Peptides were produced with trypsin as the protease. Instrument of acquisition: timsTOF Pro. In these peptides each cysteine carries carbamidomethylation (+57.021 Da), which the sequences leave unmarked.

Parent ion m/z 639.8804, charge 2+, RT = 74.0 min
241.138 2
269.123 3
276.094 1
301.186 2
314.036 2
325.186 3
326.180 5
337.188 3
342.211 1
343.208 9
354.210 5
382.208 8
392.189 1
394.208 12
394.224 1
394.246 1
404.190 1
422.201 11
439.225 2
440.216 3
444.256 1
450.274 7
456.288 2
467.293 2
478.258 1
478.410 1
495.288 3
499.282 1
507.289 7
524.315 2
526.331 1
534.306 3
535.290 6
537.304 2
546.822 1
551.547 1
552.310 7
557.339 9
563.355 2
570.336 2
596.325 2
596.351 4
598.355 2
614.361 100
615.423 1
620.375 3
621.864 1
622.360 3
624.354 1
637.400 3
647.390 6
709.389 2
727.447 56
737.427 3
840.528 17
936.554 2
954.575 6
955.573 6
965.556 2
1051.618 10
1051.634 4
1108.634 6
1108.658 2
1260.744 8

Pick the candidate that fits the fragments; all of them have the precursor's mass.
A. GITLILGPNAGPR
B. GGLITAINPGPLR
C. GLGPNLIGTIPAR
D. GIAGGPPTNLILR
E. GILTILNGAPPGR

Answer: C

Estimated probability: 0.99
Interpreted peaks: {"y3": 343.208, "y4": 456.288, "y5": 557.339, "y6": 614.361, "y7": 727.447, "y8": 840.528, "y9": 954.575, "y10": 1051.618, "y11": 1108.658, "b4": 325.186, "b5": 439.225, "b6": 552.310, "b10": 936.554, "y3-17": 326.180, "y6-18": 596.351, "b5-17": 422.201, "b6-18": 534.306, "b6-17": 535.290, "b7-18": 647.390, "a6": 524.315, "int. GPN": 269.123, "int. LGPN": 382.208, "int. PNLIG": 495.288, "y9 M+1": 955.573}